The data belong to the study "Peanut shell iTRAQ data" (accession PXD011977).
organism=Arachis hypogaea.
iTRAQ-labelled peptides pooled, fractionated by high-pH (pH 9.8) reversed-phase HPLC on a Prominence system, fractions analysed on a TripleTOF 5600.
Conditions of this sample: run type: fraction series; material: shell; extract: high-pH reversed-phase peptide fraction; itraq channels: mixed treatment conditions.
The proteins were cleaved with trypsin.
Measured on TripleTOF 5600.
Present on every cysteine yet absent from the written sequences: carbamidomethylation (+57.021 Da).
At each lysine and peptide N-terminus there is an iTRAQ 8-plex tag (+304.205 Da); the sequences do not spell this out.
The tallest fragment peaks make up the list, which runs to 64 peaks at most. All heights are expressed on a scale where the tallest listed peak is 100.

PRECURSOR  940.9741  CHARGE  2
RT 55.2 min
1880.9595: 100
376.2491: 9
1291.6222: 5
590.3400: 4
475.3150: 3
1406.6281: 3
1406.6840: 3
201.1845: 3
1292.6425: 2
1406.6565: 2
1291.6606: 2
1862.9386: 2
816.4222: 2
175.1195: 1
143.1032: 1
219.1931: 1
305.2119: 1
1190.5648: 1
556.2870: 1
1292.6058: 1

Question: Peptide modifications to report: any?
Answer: No, none to report.

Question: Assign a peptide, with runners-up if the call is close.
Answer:
- AVDTSASELFSFFR - 0.99

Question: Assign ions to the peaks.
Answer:
- y1, 175.1195
- whole tag, 305.2119
- b1, 376.2491
- b2, 475.3150
- y4, 556.2870
- b3, 590.3400
- y6, 816.4222
- y10, 1190.5648
- y11, 1291.6222
- y11 isotope, 1292.6058
- y11 isotope, 1292.6425
- y12, 1406.6565
- precursor, 1880.9595